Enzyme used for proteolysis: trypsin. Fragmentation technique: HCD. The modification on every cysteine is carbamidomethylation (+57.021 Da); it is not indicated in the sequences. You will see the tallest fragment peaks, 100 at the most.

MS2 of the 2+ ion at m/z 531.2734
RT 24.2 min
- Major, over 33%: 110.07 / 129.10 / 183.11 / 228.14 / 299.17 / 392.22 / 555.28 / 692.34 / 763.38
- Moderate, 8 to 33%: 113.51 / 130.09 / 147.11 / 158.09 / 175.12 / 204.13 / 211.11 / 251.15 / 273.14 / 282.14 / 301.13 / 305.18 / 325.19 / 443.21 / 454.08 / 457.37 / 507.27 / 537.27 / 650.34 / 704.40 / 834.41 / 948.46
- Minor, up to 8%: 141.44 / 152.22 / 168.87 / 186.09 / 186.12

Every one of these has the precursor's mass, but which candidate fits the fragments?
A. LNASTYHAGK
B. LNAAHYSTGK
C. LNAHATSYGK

B, which is LNAAHYSTGK. b and y ions matched: 7 for A, 12 for B and 9 for C.

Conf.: near certain, 99%
Annotation:
b2 228.14
y5 555.28
immonium H 110.07
y6 692.34
y4 392.22
b3 299.17
y1-H2O 129.10
y7 763.38
y8 834.41
y1-NH3 130.09
y1 147.11
y2 204.13
internal HY 301.13
internal AAHY 443.21
b5 507.27
b2-NH3 211.11
y3 305.18
y9 948.46
internal NA-CO 158.09
y5-H2O 537.27
b3-NH3 282.14
internal HY-CO 273.14
internal NA 186.09
y2-H2O 186.12